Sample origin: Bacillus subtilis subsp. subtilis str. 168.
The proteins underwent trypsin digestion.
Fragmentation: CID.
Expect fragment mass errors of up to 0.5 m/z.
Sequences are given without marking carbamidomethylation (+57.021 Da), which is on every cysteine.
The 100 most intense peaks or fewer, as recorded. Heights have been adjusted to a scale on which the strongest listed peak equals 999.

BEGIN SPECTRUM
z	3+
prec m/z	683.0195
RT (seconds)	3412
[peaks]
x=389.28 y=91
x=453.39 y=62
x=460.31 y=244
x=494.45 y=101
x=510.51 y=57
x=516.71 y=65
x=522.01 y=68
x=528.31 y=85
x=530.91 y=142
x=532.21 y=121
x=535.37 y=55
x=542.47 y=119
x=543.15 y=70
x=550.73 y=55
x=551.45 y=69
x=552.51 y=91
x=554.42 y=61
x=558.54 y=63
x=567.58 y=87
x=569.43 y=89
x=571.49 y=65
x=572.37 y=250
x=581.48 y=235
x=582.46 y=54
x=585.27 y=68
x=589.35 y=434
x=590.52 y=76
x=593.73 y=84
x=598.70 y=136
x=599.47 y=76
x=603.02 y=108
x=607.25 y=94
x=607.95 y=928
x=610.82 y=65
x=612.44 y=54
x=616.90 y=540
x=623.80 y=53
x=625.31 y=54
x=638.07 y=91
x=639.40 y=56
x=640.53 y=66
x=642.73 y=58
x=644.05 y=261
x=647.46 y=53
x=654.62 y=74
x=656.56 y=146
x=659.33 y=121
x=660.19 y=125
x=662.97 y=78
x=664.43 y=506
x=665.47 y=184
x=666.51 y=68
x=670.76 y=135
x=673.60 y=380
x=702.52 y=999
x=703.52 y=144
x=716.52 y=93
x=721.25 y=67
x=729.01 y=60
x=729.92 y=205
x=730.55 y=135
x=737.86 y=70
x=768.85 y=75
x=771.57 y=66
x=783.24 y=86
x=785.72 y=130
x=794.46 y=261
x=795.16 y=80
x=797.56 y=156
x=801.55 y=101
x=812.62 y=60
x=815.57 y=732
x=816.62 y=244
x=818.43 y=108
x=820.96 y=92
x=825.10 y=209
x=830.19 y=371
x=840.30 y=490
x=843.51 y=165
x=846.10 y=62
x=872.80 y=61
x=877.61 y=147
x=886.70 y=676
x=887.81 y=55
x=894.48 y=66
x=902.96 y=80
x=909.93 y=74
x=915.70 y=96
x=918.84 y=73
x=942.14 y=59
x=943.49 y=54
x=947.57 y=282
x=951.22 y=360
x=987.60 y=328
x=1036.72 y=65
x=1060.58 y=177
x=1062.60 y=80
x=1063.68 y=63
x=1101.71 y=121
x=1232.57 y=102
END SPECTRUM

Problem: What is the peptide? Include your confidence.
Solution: ASGSKEEEEITALIEALEK (prob. 99%)

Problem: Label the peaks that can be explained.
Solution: 389.28: y3+, 460.31: y4+, 494.45: y9++, 530.91: b10++, 571.49: y5-H2O+, 572.37: y5-NH3+ or b11-H2O++, 581.48: b11++, 589.35: y5+, 590.52: y5+ M+1, 607.95: b12-H2O++, 616.90: b12++, 664.43: b13-H2O++, 673.60: b13++, 702.52: y6+, 703.52: y6+ M+1, 729.92: b14++, 794.46: b15++, 797.56: y7-H2O+, 815.57: y7+, 816.62: y7+ M+1, 818.43: b8+, 820.96: b16-H2O++, 830.19: b16++, 877.61: b17-H2O++, 886.70: y8+ or b17++, 947.57: b9+, 951.22: b18++, 987.60: y9+, 1060.58: b10+, 1232.57: b12+

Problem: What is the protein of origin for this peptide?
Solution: UPF0122 protein YlxM (ylxM, P37104), residues 90 to 108.

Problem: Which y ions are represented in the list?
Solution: y3, y4, y5, y6, y7 and y9.

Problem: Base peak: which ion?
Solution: m/z 702.52 is labelled y6+, which refers to the last 6 residues (IEALEK), charge 1+.